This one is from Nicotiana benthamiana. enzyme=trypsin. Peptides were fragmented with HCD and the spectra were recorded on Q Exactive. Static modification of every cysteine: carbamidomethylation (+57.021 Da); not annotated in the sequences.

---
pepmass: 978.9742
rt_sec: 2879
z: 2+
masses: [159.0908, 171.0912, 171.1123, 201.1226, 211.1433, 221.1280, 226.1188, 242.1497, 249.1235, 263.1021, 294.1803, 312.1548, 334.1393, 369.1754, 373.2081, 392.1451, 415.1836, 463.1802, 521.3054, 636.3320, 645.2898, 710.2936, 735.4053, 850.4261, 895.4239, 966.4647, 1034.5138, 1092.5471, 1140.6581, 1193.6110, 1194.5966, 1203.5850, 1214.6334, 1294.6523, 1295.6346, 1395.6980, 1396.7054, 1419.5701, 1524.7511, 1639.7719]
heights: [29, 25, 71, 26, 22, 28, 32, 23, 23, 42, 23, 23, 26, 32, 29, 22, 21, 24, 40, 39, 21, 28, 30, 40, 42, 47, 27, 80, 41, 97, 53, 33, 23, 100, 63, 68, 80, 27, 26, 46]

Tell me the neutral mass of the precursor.
1955.934 Da, obtained as 2 × (m/z − 1.00728).

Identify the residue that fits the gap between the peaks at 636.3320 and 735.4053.
Delta = 99.0733; match: valine (V) (residue mass 99.0684).

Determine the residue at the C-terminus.
Lysine [K].

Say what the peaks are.
b2 171.1123
int FD 263.1021
y2 294.1803
int AFD 334.1393
int FDE 392.1451
int AFDE 463.1802
y4 521.3054
y5 636.3320
b6-18 645.2898
y6 735.4053
y7 850.4261
y9 1092.5471
y10 1193.6110
y11 1294.6523
y12 1395.6980
y12 iso1 1396.7054
y13 1524.7511
y14 1639.7719

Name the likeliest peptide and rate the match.
VAFDETTTLEDVDNLFK (99%)

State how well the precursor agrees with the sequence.
The calculated value is m/z 978.9755, and the resulting error is -1.3 ppm.

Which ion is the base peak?
At m/z 1294.6523 the ion is y11, which denotes the last 11 residues (TTLEDVDNLFK), charge 1+.

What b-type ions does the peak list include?
b2.